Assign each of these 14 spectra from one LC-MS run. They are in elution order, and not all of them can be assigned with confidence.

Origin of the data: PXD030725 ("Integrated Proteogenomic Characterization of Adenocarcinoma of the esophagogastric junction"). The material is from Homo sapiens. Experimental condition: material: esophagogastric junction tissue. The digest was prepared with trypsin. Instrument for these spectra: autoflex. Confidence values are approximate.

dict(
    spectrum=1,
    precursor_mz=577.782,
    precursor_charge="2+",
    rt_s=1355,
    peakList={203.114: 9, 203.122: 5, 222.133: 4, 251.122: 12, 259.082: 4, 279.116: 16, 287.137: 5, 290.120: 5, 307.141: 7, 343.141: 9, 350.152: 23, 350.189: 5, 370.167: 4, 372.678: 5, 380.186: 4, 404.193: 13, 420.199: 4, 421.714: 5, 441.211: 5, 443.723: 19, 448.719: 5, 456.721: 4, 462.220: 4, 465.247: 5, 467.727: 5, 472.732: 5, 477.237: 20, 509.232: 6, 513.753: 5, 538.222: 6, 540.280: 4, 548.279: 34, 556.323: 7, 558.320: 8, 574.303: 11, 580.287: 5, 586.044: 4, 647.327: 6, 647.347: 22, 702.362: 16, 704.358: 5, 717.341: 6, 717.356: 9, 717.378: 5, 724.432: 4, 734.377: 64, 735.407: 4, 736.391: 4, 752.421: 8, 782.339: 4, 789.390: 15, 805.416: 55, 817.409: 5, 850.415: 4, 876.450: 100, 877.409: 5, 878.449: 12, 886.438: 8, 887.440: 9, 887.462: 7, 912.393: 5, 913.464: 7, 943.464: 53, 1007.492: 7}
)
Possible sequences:
1. FMAASVASTNR	0.99
Elemental formula: C48H79N15O16S
Calculated mass: 1153.5550 Da
Precursor neutral mass: 1153.549 Da
Assignments: y4 at 477.24; y5 at 548.28; y6 at 647.35; y7 at 734.38; y8 at 805.42; y9 at 876.45; y10 at 1007.49; b2 at 279.12; b3 at 350.15; y7-NH3 at 717.36; a2 at 251.12

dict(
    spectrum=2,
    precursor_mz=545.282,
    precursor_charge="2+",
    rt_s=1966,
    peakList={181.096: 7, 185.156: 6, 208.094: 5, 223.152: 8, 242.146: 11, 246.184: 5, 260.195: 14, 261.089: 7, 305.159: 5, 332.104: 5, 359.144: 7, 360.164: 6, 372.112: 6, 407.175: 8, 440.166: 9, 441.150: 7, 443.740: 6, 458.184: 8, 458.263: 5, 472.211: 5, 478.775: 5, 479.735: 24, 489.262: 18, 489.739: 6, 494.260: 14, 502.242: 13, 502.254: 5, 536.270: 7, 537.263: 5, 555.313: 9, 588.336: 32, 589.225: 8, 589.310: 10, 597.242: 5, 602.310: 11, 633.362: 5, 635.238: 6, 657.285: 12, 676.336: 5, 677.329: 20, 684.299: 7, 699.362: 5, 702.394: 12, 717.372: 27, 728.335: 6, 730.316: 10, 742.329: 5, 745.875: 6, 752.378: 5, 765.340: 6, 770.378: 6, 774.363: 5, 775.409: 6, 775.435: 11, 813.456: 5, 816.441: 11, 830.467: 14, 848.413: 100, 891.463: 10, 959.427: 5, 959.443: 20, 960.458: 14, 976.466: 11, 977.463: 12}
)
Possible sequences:
1. LQMEVNDIK	0.99
Elemental formula: C46H80N12O16S
Calculated mass: 1088.5536 Da
Precursor neutral mass: 1088.549 Da
Assignments: y2 at 260.20; y4 at 489.26; y5 at 588.34; y6 at 717.37; y7 at 848.41; y8 at 976.47; b2 at 242.15; y6-H2O at 699.36; y8-NH3 at 959.44; y8-H2O 2+ at 479.74; precursor-H2O 2+ at 536.27; ME internal at 261.09; EVND internal at 458.18; y8 isotope at 977.46

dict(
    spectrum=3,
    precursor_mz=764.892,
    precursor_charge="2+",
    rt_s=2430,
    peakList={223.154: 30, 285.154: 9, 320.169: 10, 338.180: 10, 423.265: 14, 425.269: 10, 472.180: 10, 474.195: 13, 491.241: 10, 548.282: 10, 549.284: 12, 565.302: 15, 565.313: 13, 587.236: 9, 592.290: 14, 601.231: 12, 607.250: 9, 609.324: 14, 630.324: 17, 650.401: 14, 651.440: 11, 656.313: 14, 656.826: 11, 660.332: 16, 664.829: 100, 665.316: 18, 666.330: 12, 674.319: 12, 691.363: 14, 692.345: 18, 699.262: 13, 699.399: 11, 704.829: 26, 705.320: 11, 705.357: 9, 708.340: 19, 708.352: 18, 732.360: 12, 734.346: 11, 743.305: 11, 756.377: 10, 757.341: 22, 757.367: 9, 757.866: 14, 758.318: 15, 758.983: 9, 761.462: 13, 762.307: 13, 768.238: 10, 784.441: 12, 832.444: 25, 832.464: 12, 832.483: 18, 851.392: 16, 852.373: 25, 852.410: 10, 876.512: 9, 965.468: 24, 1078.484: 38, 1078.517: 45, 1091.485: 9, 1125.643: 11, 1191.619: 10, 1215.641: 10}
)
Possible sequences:
1. LSHLNLC[Carbamidomethyl]VTNAMR	0.99
Elemental formula: C63H109N21O19S2
Calculated mass: 1527.7650 Da
Precursor neutral mass: 1527.769 Da
Assignments: y4 at 491.24; y5 at 592.29; y6 at 691.36; y7 at 851.39; y9 at 1078.52; y11 2+ at 664.83; y12 2+ at 708.35; b3 at 338.18; b5 at 565.31; b3-H2O at 320.17; b5-NH3 at 548.28; precursor-NH3 2+ at 756.38

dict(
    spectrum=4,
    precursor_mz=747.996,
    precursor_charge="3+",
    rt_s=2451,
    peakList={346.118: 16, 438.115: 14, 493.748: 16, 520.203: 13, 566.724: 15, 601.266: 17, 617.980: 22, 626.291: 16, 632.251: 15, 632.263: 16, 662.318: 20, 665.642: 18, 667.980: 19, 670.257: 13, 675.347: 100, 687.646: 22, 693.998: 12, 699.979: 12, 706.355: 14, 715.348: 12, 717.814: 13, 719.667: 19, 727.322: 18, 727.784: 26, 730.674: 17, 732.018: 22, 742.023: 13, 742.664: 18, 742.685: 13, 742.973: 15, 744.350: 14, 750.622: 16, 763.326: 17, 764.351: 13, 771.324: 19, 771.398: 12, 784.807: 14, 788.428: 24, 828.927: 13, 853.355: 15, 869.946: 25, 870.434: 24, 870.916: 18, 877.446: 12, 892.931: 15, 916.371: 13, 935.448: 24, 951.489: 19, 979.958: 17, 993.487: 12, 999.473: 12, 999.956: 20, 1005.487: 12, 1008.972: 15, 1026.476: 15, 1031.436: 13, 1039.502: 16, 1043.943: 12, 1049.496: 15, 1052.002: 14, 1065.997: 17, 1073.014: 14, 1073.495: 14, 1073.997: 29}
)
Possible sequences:
1. DEEDTKPQGC[Carbamidomethyl]MYLPGC[Carbamidomethyl]TIK	0.60
Precursor neutral mass: 2240.966 Da
Assignments: y6 at 675.35; y7 at 788.43; y8 at 951.49; y17 2+ at 999.47; b12 2+ at 727.78; y7-NH3 at 771.40; a3 at 346.12

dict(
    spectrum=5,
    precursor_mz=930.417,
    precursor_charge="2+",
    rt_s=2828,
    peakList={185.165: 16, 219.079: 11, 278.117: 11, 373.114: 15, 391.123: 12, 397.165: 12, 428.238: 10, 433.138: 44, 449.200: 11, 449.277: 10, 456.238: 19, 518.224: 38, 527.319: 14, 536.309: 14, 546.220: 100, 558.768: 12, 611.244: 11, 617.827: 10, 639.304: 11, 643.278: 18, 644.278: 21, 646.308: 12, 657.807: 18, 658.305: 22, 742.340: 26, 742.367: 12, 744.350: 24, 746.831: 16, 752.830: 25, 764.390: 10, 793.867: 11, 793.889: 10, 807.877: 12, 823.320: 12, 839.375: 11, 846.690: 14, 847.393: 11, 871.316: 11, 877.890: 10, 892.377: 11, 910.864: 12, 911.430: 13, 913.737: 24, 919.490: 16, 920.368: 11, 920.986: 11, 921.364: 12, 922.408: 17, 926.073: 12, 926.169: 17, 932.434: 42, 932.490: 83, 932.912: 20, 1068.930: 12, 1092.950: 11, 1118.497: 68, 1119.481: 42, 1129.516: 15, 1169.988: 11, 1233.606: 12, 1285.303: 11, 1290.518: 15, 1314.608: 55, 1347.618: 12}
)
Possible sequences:
1. DMADLPVPNQDVTSDDK	0.90
Elemental formula: C76H122N20O32S
Calculated mass: 1858.8255 Da
Precursor neutral mass: 1858.819 Da
Assignments: y10 at 1118.50; y12 at 1314.61; y12 2+ at 657.81; b4 at 433.14; b5 at 546.22; b6 at 643.28; b7 at 742.34; y6-H2O at 646.31; a2 at 219.08; a5 at 518.22; y12 2+ isotope at 658.31

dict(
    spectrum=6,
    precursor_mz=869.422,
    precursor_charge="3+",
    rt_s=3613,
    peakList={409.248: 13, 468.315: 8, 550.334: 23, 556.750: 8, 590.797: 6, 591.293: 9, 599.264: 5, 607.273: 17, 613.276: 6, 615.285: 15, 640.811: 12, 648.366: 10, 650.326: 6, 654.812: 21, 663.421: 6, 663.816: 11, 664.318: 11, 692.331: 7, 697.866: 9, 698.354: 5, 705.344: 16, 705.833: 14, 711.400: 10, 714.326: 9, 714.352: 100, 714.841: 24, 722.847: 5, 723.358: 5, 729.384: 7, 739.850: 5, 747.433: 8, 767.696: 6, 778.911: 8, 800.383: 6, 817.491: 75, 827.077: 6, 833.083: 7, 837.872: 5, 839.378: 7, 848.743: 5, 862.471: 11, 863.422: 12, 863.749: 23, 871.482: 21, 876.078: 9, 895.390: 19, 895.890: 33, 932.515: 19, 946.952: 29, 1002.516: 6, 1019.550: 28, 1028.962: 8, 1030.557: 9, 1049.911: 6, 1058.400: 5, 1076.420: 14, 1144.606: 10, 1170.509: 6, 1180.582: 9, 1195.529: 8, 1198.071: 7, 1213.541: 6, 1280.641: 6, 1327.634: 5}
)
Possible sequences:
1. YNSHLVPEDGTLTC[Carbamidomethyl]SDPGIYVLR	0.90
Elemental formula: C114H176N30O38S
Calculated mass: 2605.2483 Da
Precursor neutral mass: 2605.244 Da
Assignments: y4 at 550.33; y5 at 663.42; y7 at 817.49; y7 2+ at 409.25; y8 at 932.52; y9 at 1019.55; y11 at 1280.64; y11 2+ at 640.81; y17 2+ at 946.95; b5 at 615.29; b6 at 714.35; b10 2+ at 556.75; b11 at 1213.54; b11 2+ at 607.27; b12 2+ at 663.82; b15 2+ at 837.87; b16 2+ at 895.39; b19 2+ at 1028.96; y9-NH3 at 1002.52; b11-H2O at 1195.53; b12-H2O 2+ at 654.81; b13-H2O 2+ at 705.34; b13-NH3 2+ at 705.83; precursor-H2O 3+ at 863.42; precursor-NH3 3+ at 863.75; PEDGTL internal at 613.28; b12 2+ isotope at 664.32; b16 2+ isotope at 895.89

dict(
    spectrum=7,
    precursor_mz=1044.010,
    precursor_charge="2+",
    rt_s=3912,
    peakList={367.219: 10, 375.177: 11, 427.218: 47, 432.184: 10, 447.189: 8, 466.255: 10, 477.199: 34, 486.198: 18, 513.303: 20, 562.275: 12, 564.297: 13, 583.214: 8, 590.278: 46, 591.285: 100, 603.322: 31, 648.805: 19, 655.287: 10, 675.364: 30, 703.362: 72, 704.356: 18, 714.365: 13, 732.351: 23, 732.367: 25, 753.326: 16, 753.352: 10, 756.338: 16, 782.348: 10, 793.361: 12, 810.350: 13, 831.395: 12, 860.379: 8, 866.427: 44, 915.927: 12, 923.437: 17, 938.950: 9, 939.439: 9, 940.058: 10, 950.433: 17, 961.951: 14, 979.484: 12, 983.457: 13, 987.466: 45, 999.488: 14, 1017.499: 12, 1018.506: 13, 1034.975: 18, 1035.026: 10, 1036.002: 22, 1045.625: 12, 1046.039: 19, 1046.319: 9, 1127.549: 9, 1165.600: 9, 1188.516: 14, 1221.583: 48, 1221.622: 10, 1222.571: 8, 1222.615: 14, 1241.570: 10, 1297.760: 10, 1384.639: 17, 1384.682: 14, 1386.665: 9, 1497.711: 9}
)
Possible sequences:
1. LPSEYIYGFGEVEHTAFK	0.99
Elemental formula: C99H139N21O29
Calculated mass: 2086.0048 Da
Precursor neutral mass: 2086.005 Da
Assignments: y5 at 603.32; y6 at 732.37; y9 at 1017.50; y11 at 1221.58; y12 at 1384.64; y13 at 1497.71; y16 2+ at 938.95; y17 2+ at 987.47; b4 at 427.22; b5 at 590.28; b6 at 703.36; b7 at 866.43; b8 at 923.44; b10 at 1127.55; y6-H2O at 714.37; y9-H2O at 999.49; b17-H2O 2+ at 961.95; a6 at 675.36; PSEY internal at 477.20; y9 isotope at 1018.51

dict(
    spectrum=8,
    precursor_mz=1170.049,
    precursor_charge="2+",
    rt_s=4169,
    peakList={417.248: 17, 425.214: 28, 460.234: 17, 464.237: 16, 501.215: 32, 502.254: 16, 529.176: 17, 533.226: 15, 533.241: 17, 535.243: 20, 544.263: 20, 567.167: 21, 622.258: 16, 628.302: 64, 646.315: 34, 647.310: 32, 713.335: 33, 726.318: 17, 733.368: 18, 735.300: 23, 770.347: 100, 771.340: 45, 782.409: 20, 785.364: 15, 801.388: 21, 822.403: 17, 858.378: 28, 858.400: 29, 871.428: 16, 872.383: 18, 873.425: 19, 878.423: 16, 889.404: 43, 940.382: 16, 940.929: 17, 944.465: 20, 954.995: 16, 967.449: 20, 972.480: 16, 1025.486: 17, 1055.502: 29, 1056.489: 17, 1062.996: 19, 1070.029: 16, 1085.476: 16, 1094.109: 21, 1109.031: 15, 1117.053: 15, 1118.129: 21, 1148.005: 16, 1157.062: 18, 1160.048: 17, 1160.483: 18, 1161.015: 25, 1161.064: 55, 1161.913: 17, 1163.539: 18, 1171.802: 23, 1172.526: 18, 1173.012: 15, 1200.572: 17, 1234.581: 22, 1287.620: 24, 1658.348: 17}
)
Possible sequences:
1. ISTSAWSSSFSLDTVGSYGC[Carbamidomethyl]VK	0.60
Precursor neutral mass: 2338.083 Da
Assignments: y6 at 713.34; y7 at 770.35; y10 at 1085.48; b5 at 460.23; b6 at 646.32; y18-NH3 2+ at 967.45; b6-H2O at 628.30; b9-H2O at 889.40; precursor-H2O 2+ at 1161.06

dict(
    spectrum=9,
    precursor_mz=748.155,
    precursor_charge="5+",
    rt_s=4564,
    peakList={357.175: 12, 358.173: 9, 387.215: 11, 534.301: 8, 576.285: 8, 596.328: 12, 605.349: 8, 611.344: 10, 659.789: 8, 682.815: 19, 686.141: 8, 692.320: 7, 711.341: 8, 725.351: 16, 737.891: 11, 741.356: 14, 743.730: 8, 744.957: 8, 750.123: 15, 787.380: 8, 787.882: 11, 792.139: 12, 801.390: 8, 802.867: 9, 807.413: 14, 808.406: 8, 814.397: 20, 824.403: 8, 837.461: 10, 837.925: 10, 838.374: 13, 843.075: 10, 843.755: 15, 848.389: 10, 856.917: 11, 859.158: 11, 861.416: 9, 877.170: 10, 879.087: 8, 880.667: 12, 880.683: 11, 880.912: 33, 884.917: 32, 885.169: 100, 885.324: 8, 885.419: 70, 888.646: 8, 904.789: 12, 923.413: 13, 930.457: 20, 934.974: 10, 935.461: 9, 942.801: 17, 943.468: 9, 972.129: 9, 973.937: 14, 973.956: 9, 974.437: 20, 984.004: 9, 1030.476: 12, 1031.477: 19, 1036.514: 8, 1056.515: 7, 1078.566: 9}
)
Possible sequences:
1. SINEEIHTQFLDHLLTGIEDIC[Carbamidomethyl]GHYGHHHWK	0.60
Precursor neutral mass: 3735.739 Da
Assignments: y6 at 801.39; y10 2+ at 659.79; y15 2+ at 923.41; y16 2+ at 973.94; y17 2+ at 1030.48; y24 3+ at 972.13; y16 2+ isotope at 974.44

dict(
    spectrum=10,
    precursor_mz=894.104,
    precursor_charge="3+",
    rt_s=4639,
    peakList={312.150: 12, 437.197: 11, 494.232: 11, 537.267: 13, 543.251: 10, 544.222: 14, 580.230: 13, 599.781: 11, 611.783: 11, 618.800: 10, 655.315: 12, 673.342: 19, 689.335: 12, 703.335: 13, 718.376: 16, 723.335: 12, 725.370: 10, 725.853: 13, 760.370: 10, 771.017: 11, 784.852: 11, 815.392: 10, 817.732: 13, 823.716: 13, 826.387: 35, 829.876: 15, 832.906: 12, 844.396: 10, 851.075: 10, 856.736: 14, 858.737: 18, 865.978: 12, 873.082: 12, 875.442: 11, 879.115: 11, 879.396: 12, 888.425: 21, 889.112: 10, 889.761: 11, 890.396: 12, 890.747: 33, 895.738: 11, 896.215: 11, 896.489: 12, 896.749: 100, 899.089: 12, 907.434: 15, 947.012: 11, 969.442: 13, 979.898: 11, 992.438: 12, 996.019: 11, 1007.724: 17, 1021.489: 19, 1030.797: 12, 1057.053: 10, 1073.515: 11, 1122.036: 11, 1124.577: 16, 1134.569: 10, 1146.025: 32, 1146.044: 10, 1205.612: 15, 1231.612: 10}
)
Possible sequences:
1. IPVMYQHHTDLNPIEVAIDEMSK	0.90
Elemental formula: C118H186N30O37S2
Calculated mass: 2679.3037 Da
Precursor neutral mass: 2679.290 Da
Assignments: y4 at 494.23; y9 at 1021.49; y10 at 1134.57; y11 at 1231.61; y12 2+ at 673.34; b10 2+ at 611.78; precursor-NH3 3+ at 888.43

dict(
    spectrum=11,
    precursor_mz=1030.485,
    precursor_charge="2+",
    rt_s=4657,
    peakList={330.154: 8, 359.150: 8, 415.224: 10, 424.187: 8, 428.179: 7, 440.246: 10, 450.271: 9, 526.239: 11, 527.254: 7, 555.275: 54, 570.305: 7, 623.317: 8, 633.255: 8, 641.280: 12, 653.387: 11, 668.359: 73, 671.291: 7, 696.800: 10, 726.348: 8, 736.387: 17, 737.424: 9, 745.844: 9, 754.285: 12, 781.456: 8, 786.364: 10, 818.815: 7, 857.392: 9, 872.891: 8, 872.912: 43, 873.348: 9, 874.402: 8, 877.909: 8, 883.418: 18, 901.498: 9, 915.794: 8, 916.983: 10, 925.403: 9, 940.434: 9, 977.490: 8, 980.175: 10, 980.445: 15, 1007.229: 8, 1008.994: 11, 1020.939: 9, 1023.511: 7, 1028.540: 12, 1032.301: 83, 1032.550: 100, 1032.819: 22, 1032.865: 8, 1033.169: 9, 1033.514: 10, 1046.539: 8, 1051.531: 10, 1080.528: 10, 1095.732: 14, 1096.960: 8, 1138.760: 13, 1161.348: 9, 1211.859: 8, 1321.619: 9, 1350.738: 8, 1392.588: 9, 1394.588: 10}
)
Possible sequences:
1. DISPAALPGEELLC[Carbamidomethyl]C[Carbamidomethyl]VC[Carbamidomethyl]R	0.90
Elemental formula: C85H142N24O29S3
Calculated mass: 2058.9537 Da
Precursor neutral mass: 2058.955 Da
Assignments: y5 at 754.29; y7 at 980.45; y11 at 1392.59; y11 2+ at 696.80; y15 2+ at 872.91; b6 at 555.28; b7 at 668.36; b11 at 1080.53; PAALP internal at 450.27

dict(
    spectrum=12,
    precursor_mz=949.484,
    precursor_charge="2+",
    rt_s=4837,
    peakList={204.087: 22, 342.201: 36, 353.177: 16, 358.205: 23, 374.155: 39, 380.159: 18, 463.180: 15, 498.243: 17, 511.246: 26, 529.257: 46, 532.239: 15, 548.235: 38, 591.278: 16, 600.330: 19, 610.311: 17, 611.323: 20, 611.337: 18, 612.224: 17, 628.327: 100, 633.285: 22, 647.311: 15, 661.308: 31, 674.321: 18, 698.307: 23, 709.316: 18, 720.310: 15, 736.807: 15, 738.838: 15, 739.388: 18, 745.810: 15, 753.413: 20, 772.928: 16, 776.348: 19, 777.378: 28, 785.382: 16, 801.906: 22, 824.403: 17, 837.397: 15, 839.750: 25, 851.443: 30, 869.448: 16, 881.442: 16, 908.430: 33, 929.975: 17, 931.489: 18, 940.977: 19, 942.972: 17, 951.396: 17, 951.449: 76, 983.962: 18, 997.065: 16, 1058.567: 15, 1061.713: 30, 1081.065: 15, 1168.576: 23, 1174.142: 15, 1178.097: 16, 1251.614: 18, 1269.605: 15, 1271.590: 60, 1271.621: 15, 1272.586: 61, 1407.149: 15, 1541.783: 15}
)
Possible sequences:
1. ILDLSSTFLMGTNFPNK	0.90
Elemental formula: C86H136N20O26S
Calculated mass: 1896.9655 Da
Precursor neutral mass: 1896.953 Da
Assignments: y3 at 358.21; y7 at 777.38; y8 at 908.43; y10 at 1168.58; y11 at 1269.61; b3 at 342.20; y11-H2O at 1251.61; b6-H2O at 611.34; precursor-NH3 2+ at 940.98

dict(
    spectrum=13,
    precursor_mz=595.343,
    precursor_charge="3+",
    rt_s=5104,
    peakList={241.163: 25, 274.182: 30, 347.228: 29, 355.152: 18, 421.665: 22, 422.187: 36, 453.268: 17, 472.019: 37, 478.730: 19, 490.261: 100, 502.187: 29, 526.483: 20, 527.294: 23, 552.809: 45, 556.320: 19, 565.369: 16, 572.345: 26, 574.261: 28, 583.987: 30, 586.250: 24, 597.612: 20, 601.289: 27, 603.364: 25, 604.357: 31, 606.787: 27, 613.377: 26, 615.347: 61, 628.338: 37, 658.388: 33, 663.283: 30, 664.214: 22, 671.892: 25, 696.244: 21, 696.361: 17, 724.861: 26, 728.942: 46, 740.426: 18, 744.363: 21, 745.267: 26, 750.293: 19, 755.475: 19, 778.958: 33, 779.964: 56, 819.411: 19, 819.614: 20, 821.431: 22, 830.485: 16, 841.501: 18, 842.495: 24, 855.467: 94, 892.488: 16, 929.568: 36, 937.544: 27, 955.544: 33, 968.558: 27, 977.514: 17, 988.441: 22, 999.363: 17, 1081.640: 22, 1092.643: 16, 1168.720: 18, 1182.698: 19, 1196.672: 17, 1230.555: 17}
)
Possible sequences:
1. NITLLHYLITIVENK	0.99
Elemental formula: C83H138N20O23
Calculated mass: 1783.0244 Da
Precursor neutral mass: 1783.007 Da
Assignments: y8 at 929.57; y9 at 1092.64; y10 2+ at 615.35; y11 2+ at 671.89; y13 2+ at 778.96; b7 at 855.47; b8 at 968.56; b9 at 1081.64; b10 at 1182.70

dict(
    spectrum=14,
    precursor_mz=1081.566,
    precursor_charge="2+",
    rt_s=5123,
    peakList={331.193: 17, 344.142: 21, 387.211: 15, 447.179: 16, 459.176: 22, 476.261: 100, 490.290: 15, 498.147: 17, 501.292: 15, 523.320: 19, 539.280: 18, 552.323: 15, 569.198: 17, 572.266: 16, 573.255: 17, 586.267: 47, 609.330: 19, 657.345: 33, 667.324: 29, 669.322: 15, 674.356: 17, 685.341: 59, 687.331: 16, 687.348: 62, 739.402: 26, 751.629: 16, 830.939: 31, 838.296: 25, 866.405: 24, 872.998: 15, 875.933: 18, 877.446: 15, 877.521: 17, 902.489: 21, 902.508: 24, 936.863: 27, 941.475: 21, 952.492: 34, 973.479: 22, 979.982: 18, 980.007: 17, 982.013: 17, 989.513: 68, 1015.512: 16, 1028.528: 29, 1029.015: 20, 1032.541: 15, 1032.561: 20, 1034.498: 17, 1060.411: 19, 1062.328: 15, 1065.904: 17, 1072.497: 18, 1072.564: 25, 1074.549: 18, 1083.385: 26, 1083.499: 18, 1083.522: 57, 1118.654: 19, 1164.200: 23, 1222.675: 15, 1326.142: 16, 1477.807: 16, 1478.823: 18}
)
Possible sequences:
1. LLDDEVPFDSPLLVVYATR	0.60
Precursor neutral mass: 2161.117 Da
Assignments: y5 at 609.33; y10 at 1118.65; y13 at 1477.81; y13 2+ at 739.40; b5 at 586.27; b6 at 685.34; b6-H2O at 667.32; a6 at 657.35; precursor-H2O 2+ at 1072.56; y13 isotope at 1478.82